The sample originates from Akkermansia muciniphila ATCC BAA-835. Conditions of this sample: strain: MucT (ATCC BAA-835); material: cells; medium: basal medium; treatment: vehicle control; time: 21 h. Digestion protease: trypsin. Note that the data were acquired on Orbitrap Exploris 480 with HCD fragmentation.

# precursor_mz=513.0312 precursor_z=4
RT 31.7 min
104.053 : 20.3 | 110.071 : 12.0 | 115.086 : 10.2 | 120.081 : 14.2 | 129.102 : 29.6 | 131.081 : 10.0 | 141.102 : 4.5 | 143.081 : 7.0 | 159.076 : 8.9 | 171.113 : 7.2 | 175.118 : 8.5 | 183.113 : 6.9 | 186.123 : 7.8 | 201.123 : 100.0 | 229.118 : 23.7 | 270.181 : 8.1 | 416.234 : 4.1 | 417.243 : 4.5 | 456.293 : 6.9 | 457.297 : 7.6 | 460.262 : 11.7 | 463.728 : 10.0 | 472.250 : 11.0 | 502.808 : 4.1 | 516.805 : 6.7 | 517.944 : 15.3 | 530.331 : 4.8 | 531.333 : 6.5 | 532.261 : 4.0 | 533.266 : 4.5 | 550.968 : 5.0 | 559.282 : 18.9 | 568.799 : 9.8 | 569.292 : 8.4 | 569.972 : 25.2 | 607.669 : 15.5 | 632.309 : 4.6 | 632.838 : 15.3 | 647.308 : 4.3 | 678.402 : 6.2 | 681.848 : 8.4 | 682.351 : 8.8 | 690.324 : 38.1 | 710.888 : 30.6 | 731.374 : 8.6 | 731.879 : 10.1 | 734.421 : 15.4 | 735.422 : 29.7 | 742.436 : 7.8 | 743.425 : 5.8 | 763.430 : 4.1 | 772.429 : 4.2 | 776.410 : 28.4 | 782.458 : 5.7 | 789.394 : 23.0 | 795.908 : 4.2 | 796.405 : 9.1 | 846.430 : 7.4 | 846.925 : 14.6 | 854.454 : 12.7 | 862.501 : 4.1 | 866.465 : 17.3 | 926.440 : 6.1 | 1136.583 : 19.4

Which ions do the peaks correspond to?
201.123 (a2+); 690.324 (y6+); 710.888 (y13++); 776.410 (y14++); 569.972 (y16+++); 229.118 (b2+); 789.394 (y7+); 104.053 (imm(M)); 1136.583 (y10+); 559.282 (y5+); 607.669 (y17+++); 517.944 (y14+++); 632.838 (y11++); 854.454 (y16++); 110.071 (imm(H)); 472.250 (y4+); 463.728 (y8++); 568.799 (y10++); 175.118 (y1+); 270.181 (internal IGV); 171.113 (internal IG); 926.440 (y8+); 550.968 (y15+++); 416.234 (internal MGVK)

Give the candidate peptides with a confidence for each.
DLIGVMGVKPIHVMSPAER
Probability correct: 99%